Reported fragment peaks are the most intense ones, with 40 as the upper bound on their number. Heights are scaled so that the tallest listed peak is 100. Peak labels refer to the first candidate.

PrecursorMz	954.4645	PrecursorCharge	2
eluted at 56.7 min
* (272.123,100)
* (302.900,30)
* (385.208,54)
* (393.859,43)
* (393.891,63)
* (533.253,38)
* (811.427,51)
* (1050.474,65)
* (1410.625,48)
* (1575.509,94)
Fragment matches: {"y5+": 533.253, "y10+": 1050.474, "y14+": 1410.625, "b3+ +GDV": 272.123, "b4+ +L": 385.208}
Candidate sequences:
#1 GDVLITASTGVMTEAEGEK (90%)
Mods: none
Taxon: Bos taurus
Stretches of unproven order: G1-V3, T6-T9, G10-E14, A15-K19

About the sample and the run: Sample: Bos taurus. Experimental condition: strain: TBL20 (BL20 infected with Theileria annulata Hissar); material: extracellular vesicles from culture supernatant; treatment: Theileria annulata infection; time: 12 hours conditioning; medium: RPMI with 20% EV-depleted fetal calf serum; extract: ultracentrifugation EV pellet, tryptic digest. Protein digestion was performed with trypsin. MS instrument: Q Exactive.